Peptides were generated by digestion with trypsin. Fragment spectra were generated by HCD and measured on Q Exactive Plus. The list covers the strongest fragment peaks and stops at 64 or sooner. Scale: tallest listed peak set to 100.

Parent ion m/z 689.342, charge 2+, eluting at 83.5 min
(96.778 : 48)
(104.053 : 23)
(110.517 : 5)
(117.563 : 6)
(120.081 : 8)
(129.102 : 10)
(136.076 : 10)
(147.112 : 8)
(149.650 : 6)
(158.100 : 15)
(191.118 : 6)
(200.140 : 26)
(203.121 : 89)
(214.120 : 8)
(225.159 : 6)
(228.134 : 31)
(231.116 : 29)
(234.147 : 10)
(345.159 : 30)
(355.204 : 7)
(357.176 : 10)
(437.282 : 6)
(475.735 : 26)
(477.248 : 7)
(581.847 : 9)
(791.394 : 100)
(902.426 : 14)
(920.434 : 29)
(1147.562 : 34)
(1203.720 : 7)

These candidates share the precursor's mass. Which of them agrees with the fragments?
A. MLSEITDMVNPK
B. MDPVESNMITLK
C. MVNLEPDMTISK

Answer: C
Matches (b and y ions) = 1 for A, 1 for B and 7 for C.

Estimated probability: 99%
Peak annotations: y7 (791.394) | a2 (203.121) | y10 (1147.562) | internal NL (228.134) | b3 (345.159) | b2 (231.116) | y8 (920.434) | internal NL-CO (200.140) | immonium M (104.053) | y8-H2O (902.426) | y1-H2O (129.102) | y2 (234.147) | internal NLE (357.176) | internal VN (214.120) | y1 (147.112)